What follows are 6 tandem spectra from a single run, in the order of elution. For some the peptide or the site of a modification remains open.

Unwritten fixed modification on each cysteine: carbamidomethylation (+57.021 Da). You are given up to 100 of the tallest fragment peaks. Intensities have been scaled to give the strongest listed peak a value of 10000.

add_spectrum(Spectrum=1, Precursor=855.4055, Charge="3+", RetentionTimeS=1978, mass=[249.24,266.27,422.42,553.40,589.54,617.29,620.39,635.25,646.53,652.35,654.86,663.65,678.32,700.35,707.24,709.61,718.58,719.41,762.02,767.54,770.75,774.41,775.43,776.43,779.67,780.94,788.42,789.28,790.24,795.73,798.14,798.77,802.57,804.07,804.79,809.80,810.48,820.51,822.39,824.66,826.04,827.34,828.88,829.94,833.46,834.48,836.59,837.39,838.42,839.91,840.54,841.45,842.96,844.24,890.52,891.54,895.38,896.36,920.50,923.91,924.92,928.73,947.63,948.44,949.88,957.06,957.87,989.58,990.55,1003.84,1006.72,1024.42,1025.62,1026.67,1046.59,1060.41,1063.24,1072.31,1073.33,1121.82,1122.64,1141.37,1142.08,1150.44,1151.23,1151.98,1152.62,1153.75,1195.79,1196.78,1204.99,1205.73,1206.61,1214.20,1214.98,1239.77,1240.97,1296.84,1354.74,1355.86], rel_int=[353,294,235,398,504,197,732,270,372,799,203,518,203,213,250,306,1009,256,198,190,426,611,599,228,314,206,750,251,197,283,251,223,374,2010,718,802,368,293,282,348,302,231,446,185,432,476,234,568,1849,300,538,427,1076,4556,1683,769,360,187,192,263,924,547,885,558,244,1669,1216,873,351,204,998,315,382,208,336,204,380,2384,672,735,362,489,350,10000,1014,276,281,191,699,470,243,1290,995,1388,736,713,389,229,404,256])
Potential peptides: unidentified

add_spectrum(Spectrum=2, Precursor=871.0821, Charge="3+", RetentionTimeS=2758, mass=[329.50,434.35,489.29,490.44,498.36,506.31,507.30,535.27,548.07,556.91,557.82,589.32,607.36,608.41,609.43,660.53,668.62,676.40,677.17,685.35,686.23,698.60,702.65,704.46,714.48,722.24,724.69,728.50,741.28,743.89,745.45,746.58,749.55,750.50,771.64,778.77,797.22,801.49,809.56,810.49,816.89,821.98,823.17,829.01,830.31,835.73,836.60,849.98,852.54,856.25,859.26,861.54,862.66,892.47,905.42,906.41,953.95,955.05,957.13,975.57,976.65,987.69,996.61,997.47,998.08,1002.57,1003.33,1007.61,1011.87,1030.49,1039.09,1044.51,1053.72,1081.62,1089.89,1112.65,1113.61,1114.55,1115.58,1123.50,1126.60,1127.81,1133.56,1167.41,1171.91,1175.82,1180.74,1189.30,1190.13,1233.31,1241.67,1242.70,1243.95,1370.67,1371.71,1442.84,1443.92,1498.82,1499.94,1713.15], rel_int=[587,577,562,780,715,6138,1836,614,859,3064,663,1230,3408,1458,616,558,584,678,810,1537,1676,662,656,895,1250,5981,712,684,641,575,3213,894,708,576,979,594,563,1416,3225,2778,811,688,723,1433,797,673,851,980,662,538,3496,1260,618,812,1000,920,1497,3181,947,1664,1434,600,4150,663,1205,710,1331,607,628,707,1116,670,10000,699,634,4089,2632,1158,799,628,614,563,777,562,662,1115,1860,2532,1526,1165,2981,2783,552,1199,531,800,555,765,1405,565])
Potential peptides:
1. RSFDTPPPPMDEKHNYYTSISK selected as M+1	90%
Theoretical neutral mass: 2609.2220 Da; Intensity explained: 40%; Bond coverage: 15 of 21; Order taken from the database: R1-D4, S19-I20, S21-K22
Annotation: 434.35 y4+ | 535.27 y5+ | 698.60 y6+ | 861.54 y7+ | 975.57 y8+ | 1112.65 y9+ | 556.91 y9++ | 685.35 y11++ | 905.42 y15++ | 953.95 y16++ | 1002.57 y17++ | 506.31 b4+ | 607.36 b5+ | 704.46 b6+ | 801.49 b7+ | 498.36 b9++ | 1126.60 b10+ | 1241.67 b11+ | 1370.67 b12+ | 686.23 b12++ | 1498.82 b13+ | 957.13 b16++ | 1189.30 b20++ | 489.29 b4-NH3+ | 589.32 b5-H2O+ | 809.56 b14-H2O++ | 507.30 b4+ isotope | 608.41 b5+ isotope | 862.66 y7+ isotope | 1113.61 y9+ isotope | 1242.70 b11+ isotope | 1371.71 b12+ isotope

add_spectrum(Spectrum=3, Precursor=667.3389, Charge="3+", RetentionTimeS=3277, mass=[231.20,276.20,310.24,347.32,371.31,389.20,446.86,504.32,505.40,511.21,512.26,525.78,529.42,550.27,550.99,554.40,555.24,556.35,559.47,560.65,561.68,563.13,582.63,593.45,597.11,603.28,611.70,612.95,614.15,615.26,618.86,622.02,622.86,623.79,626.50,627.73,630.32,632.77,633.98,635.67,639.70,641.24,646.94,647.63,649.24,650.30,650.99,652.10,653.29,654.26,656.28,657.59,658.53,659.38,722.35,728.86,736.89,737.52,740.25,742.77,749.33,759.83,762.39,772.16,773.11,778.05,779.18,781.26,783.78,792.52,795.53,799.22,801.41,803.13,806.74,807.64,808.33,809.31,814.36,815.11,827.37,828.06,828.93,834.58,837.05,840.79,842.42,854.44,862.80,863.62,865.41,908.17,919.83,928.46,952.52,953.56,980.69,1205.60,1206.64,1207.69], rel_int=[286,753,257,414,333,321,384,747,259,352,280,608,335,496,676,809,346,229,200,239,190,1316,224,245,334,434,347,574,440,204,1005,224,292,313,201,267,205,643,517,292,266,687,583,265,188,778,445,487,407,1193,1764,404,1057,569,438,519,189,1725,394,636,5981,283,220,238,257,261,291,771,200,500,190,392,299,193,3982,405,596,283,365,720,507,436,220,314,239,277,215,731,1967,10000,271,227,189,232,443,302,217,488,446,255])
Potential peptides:
1. FKLN(deam)YKPQEEYPDLSK	98%
Theoretical neutral mass: 1998.9939 Da; Intensity explained: 28%; Bond coverage: 7 of 15; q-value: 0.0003; Order taken from the database: F1-K2, Y5-K6, P7-E10, Y11-D13, L14-S15
Annotation: 347.32 y3+ | 722.35 y6+ | 1205.60 y10+ | 749.33 y12++ | 806.74 y13++ | 862.80 y14++ | 276.20 b2+ | 389.20 b3+ | 504.32 b4+ | 795.53 b6+ | 618.86 b15+++ | 658.53 y11-H2O++ | 505.40 b4+ isotope | 1206.64 y10+ isotope

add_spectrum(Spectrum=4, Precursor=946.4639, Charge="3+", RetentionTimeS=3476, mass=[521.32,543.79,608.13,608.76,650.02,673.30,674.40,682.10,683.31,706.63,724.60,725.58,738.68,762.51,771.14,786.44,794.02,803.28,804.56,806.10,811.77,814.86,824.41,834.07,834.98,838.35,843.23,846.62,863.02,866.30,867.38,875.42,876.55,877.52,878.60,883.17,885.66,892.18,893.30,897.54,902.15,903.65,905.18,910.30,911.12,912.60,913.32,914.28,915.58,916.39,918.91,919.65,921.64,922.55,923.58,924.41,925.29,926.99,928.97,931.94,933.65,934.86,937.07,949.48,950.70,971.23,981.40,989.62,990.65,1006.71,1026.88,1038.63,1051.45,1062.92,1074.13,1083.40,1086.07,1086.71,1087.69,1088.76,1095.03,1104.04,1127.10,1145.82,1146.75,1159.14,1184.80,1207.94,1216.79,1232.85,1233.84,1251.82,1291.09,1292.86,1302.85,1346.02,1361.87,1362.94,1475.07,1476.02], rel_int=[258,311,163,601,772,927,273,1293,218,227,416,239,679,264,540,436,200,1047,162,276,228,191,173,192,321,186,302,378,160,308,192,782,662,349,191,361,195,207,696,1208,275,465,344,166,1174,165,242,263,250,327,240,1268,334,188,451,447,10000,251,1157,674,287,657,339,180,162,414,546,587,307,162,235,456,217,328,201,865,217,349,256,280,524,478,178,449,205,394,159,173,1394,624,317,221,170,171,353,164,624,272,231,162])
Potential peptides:
1. TREGNDLYHEM(ox)IESGVIN(deam)LKDATSK	35%
Annotation: 521.32 y5+ | 762.51 y7+ | 1083.40 y19++ | 673.30 b6+ | 786.44 b7+ | 1216.79 b21++ | 682.10 y13++ or b11++ | 803.28 b13++ or y15-H2O++ | 674.40 b6+ isotope

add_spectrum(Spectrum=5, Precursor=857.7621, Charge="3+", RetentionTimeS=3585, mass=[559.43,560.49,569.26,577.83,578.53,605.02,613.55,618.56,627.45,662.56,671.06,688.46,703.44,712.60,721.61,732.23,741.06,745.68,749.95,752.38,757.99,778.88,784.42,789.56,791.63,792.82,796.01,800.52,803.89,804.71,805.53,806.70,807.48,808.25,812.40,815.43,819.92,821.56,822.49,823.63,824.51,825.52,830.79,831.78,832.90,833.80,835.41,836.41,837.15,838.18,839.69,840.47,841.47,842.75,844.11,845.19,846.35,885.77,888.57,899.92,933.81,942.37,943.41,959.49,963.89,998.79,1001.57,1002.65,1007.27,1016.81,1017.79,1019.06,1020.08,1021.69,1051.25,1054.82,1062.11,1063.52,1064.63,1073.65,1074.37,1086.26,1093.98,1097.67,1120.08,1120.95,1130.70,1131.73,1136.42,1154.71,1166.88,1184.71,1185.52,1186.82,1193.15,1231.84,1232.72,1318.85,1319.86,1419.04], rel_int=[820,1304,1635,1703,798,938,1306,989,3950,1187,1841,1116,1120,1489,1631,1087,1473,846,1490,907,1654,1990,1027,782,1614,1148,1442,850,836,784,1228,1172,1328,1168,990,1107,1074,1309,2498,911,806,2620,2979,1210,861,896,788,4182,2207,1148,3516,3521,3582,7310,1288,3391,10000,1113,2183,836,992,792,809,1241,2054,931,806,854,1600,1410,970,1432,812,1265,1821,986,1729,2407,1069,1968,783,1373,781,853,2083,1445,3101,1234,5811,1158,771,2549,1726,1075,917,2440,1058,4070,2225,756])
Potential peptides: unknown

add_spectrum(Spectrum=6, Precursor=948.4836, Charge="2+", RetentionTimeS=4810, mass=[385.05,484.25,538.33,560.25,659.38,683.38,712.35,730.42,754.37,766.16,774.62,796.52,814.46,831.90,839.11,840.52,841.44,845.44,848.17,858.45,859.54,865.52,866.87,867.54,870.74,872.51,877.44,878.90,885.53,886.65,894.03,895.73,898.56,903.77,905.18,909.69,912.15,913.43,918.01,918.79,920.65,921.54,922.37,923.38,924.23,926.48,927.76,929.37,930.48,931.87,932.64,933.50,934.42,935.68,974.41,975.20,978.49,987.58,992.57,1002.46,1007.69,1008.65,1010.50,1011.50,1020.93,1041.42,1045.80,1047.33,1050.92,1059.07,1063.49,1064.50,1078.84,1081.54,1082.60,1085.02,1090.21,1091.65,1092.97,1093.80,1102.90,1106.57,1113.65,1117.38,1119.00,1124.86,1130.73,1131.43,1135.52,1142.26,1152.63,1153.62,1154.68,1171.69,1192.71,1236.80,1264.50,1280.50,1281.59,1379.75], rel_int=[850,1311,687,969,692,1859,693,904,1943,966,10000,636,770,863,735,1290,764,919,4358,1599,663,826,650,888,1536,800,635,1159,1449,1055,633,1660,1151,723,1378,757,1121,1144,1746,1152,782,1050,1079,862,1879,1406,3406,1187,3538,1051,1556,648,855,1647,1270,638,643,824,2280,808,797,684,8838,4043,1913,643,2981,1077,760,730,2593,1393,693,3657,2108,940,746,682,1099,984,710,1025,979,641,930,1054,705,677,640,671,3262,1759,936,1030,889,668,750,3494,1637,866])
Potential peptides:
1. ISFPAVQAAPSFSNSFPK selected as M+1	75%
Annotation: 913.43 y8+ | 1010.50 y9+ | 1081.54 y10+ | 1152.63 y11+ | 1280.50 y12+ | 1379.75 y13+ | 774.62 y15++ | 848.17 y16++ | 814.46 b8+ | 885.53 b9+ | 1063.49 y10-H2O+ | 1135.52 y11-NH3+ | 796.52 b8-H2O+ | 867.54 b9-H2O+ | 886.65 b9+ isotope | 1011.50 y9+ isotope | 1064.50 y10-H2O+ isotope | 1082.60 y10+ isotope | 1153.62 y11+ isotope | 1281.59 y12+ isotope

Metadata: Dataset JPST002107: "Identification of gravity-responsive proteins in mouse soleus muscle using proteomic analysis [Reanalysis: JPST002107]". This sample is of Mus musculus origin. Proteins were digested with trypsin. The instrument in this experiment was LTQ Orbitrap Elite; ions were fragmented by CID. The fragment scans are low resolution (about ±0.5 m/z).